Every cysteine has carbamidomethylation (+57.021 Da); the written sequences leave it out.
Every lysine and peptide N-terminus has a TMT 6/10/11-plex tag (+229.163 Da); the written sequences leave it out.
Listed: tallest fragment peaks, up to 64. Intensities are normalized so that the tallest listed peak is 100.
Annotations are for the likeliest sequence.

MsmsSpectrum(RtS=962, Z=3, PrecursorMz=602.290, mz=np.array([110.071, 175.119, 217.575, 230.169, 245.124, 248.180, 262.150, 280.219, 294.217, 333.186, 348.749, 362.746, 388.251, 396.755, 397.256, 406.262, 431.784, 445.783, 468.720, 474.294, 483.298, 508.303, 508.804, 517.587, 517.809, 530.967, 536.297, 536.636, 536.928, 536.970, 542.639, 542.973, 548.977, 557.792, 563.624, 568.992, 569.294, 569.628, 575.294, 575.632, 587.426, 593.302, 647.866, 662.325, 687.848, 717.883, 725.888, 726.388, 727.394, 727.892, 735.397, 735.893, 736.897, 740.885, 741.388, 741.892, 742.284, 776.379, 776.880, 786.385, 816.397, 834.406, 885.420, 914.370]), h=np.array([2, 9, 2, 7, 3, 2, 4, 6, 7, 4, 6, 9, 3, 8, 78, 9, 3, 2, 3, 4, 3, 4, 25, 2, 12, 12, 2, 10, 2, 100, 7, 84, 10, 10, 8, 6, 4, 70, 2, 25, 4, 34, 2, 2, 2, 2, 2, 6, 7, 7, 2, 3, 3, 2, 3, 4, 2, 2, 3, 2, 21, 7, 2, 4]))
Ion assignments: y1 (175.119), y2 (262.150), y3 (333.186), y5 (593.302), y8 (914.370), b1 (587.426), b1^2+ (294.217), b2^2+ (362.746), y2-17 (245.124), y5-18 (575.294), y6-98 (662.325), y6-18 (742.284), y8-98 (816.397), b3-98^2+ (397.256), b4-98^2+ (445.783), b5-98^2+ (474.294), b6-98^2+ (557.792), b8-98^2+ (687.848), precursor-98^3+ (569.628), imm H (110.071), tag ion (230.169)
Match: KHS[+79.9663]PGS[+79.9663]PYASR
Match confidence: almost certain
Not ruled out: none
Modifications: phosphorylation on S3 and phosphorylation on S6
Theoretical neutral mass: 1803.8476 Da
Explained intensity: 40%
Bond coverage: 7 of 10
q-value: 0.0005

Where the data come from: Organism(s): Danio rerio. Recorded for this sample: material: liver; extract: IMAC phosphopeptide enrichment; tmt mix: wild type and elovl6 knockout livers. Proteolysis: trypsin. Data were collected with HCD fragmentation on Q Exactive Plus.